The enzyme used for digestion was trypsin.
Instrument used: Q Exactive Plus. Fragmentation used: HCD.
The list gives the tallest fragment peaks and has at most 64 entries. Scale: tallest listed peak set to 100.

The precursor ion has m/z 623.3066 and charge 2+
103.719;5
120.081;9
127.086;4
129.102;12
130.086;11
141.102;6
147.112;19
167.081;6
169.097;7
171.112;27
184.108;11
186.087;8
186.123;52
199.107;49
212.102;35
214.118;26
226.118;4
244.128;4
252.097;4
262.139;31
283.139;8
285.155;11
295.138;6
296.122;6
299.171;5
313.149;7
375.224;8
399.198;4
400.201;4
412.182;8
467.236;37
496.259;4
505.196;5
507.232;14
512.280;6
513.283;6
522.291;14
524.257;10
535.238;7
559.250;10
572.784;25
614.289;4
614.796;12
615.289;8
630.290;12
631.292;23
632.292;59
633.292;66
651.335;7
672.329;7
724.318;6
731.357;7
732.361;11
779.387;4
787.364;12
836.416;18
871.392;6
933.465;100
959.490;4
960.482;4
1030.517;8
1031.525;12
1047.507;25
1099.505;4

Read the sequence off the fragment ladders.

The precursor at m/z 623.3066, charge 2+, has a neutral mass of 1244.599 Da.

Reading from the C-terminal end, the y series starts at water plus a proton (19.018):
y1 147.112: +128.094 = K
y2 262.139: +115.027 = D
y3 375.224: +113.085 = L/I
y4 522.291: +147.067 = F
y5 651.335: +129.044 = E
y6 779.387: +128.052 = Q
y7 836.416: +57.029 = G
y8 933.465: +97.049 = P
y9 1047.507: +114.042 = N
Delta mass, final y ion to intact peptide (MH+): 198.10 = a gap that may be P + T (this step gives no order)

b ions read from the N-terminal end; the starting point is a proton (1.007):
b2 199.107: +198.100 = a gap that may be P + T (this step gives no order)
b3 313.149: +114.042 = N
b 724.318: +411.169 = a gap of unknown composition
b 871.392: +147.074 = F
b 1099.505: +228.113 = a gap that may be D + L/I, or E + V, or M + P (this step gives no order)
Whole peptide (MH+, less water) minus the last b ion: 128.09 = K

Sequence with mass gaps: [198.100 Da]NPGQEFLDK. I and L are not distinguished.

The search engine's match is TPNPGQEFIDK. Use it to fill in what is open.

TP weighs 198.100, for the gap of 198.100.
The peptide's calculated mass is 1244.604 Da.

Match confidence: near certain, 99%
Explained peaks:
F immonium	120.081
y1-H2O+	129.102
y1-NH3+	130.086
y1+	147.112
a2+	171.112
internal PN-CO	184.108
internal GQ	186.087
b2+	199.107
internal PN	212.102
y2-H2O+	244.128
y2+	262.139
internal PGQ	283.139
a3+	285.155
b3-H2O+	295.138
b3-NH3+	296.122
b3+	313.149
y3+	375.224
internal PGQE	412.182
y8++	467.236
y4+	522.291
y9++	524.257
internal PGQEF	559.250
y10++	572.784
prec-NH3++	614.796
y5+	651.335
internal PGQEFI	672.329
b7+	724.318
y6+	779.387
y7+	836.416
b8+	871.392
y8+	933.465
y9+	1047.507
b10+	1099.505